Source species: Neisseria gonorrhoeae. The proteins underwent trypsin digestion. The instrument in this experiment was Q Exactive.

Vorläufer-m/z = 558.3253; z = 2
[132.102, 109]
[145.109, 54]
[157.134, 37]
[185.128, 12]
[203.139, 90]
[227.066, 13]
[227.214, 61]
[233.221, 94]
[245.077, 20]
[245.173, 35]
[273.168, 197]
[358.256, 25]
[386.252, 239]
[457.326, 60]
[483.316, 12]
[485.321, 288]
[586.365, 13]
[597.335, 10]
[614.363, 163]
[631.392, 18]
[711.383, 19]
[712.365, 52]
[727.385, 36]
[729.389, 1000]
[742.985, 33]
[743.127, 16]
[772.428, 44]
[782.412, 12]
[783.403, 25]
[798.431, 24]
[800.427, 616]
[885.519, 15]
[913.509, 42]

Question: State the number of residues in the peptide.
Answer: It has 9 residues.

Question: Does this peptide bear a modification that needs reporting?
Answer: Yes, the peptide carries an iTRAQ 4-plex tag on the N-terminus.

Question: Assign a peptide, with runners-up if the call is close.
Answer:
- [iTRAQ4plex]-QLVEDALAL (prob. 99%)

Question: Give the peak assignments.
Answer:
- b(5), 729.389
- b(6), 800.427
- b(3), 485.321
- b(2), 386.252
- b(1), 273.168
- b(4), 614.363
- y(1), 132.102
- y(2), 203.139
- a(3), 457.326
- whole tag, 145.109
- b(5)-NH3, 712.365
- a(6), 772.428
- b(7), 913.509
- a(1), 245.173
- b(6)-NH3, 783.403
- a(2), 358.256
- internal ED, 245.077
- b(5)-H2O, 711.383
- a(7), 885.519
- internal ED-H2O, 227.066
- a(4), 586.365
- y(2)-H2O, 185.128
- b(6)-H2O, 782.412
- b(4)-NH3, 597.335

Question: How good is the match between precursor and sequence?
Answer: m/z calculated: 558.3251. Resulting error: +0.4 ppm.

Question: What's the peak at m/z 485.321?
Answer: The signal at m/z 485.321 is annotated b(3): the first 3 residues (QLV), charge 1+.